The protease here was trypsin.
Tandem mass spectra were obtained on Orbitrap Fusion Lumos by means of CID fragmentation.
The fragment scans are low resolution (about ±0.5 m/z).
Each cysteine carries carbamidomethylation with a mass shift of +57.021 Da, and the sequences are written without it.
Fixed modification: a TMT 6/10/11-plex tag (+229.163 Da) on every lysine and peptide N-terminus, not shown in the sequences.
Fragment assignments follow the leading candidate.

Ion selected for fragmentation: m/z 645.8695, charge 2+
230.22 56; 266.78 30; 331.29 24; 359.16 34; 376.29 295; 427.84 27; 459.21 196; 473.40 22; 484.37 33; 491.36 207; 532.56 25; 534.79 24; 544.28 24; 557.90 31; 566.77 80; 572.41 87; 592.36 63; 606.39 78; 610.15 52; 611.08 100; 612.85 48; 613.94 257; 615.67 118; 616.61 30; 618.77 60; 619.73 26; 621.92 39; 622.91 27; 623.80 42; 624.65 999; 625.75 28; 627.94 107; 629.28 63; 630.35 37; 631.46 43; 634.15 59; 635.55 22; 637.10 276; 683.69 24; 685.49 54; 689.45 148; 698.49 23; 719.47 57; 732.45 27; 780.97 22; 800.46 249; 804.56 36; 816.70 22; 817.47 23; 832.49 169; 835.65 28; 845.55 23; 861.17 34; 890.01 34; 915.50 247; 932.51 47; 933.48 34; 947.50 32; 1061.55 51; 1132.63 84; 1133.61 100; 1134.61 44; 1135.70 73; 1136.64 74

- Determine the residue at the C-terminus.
  K (lysine).

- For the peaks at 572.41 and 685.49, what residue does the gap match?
  The residue mass of leucine or isoleucine (L/I) is 113.08, which matches the gap of 113.08.

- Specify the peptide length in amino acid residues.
  A total of 7 residues.

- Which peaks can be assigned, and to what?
  376.29 = y1; 491.36 = y2; 606.39 = y3; 719.47 = y4; 832.49 = y5; 947.50 = y6; 459.21 = b2; 572.41 = b3; 685.49 = b4; 800.46 = b5; 915.50 = b6; 473.40 = y2-H2O; 544.28 = a3; 637.10 = prec-H2O 2+

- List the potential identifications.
  NDLIDDK 99%